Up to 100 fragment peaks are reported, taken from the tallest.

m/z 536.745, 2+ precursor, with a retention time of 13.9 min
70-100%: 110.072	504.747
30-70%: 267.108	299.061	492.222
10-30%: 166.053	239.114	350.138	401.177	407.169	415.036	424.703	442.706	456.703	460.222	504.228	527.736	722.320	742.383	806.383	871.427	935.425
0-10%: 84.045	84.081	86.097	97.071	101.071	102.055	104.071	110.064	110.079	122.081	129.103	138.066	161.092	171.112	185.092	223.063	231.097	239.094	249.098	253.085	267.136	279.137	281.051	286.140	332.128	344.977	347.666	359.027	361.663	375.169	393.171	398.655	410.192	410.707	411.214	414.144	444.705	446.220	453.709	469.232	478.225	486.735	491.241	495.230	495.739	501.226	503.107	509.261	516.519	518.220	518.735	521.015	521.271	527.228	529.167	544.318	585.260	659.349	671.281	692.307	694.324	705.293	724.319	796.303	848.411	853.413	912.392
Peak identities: 161.092: y2, 544.318: y5, 659.349: y6, 806.383: y7, 935.425: y8, 267.108: b2, 414.144: b3, 529.167: b4, 407.169: b6(2+), 912.392: b7, 456.703: b7(2+), 492.222: b8(2+), 742.383: y7-CH4SO, 871.427: y8-CH4SO, 249.098: b2-H2O, 796.303: b6-NH3, 398.655: b6-NH3(2+), 239.114: a2, 504.747: precursor-CH4SO(2+), 527.736: precursor-H2O(2+), 84.045: immonium E-H2O, 101.071: immonium Q, 102.055: immonium E, 110.072: immonium H
Putative IDs: {"HEM(ox)DRQVAA": "99%"}
Mods: oxidation on M3
Calculated monoisotopic mass: 1071.4767 Da
Cleavages seen: 7 of 8
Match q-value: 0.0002
Protein match: Probable E3 ubiquitin-protein ligase HERC1 (HERC1, Q15751)
Residues: 4693-4701
Measured neutral mass: 1071.475 Da

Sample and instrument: Source organism: Homo sapiens. Recorded for this sample: strain: HMy2.C1R transfected with HLA-B*40:02; material: B lymphoblastoid cells; extract: HLA class I-bound peptides (W6/32 immunoaffinity, acid elution). The peptides under study were measured in the absence of a protease digestion step. Run on Q Exactive, fragmented with HCD.